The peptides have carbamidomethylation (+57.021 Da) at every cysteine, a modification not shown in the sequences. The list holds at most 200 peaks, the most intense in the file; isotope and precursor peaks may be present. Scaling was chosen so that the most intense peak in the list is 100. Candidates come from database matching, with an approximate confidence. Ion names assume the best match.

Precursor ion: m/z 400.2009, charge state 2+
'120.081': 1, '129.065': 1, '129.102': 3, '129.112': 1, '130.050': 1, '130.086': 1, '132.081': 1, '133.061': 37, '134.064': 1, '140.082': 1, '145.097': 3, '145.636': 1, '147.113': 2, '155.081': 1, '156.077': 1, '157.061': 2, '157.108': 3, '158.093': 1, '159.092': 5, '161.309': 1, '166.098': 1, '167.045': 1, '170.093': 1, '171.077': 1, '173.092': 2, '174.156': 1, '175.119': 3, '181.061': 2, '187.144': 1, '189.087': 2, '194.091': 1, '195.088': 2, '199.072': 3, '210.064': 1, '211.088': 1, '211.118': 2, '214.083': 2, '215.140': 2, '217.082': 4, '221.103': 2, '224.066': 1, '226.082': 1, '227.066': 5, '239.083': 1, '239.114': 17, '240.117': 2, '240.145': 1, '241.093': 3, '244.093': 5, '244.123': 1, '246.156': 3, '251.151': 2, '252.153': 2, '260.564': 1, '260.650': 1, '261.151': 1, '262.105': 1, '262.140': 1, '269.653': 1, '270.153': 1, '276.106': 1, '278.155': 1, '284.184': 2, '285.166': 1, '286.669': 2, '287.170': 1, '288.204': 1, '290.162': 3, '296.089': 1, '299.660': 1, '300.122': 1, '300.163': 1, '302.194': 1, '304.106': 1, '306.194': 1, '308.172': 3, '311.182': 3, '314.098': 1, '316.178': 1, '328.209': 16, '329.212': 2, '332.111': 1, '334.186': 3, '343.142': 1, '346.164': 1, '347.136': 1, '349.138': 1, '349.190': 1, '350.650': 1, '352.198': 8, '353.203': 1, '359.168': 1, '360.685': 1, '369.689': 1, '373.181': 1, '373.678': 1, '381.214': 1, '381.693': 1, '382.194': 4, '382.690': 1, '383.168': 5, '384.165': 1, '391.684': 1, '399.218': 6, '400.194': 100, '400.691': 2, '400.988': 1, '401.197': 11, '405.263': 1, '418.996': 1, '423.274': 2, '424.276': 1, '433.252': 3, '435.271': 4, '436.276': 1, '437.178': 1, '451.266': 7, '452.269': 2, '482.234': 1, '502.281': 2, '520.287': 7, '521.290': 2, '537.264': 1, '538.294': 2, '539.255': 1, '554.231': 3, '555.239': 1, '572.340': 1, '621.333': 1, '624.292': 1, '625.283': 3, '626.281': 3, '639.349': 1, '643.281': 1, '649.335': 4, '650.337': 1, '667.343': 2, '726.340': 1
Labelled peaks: 133.06 y1 | 262.11 y2 | 349.14 y3 | 239.11 b2 | 352.20 b3 | 451.27 b4 | 538.29 b5 | 269.65 b5^2 | 667.34 b6 | 244.09 y2-H2O | 332.11 y3-NH3 | 221.10 b2-H2O | 334.19 b3-H2O | 433.25 b4-H2O | 520.29 b5-H2O | 260.65 b5-H2O^2 | 649.34 b6-H2O | 211.12 a2 | 423.27 a4 | 639.35 a6 | 391.68 precursor-NH3^2 | 134.06 y1 13C | 240.12 b2 13C | 353.20 b3 13C | 424.28 a4 13C | 452.27 b4 13C | 521.29 b5-H2O 13C | 650.34 b6-H2O 13C
Peptide: HTIVSEN (90%)
Modified residues: none; Chemical formula: C33H54N10O13; Monoisotopic mass: 798.3872 Da; Mass error: +0.1 ppm; Share of listed intensity explained: 28%; Cleavages seen: 5 of 6; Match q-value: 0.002; Precursor neutral mass: 798.387 Da; Specificity: one end was not made by the enzyme

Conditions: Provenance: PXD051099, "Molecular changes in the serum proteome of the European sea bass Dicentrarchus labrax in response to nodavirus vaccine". Taxon: Dicentrarchus labrax. Conditions of this sample: material: blood serum. The protease used was trypsin. Measurements were performed with Orbitrap Exploris 480 as the instrument.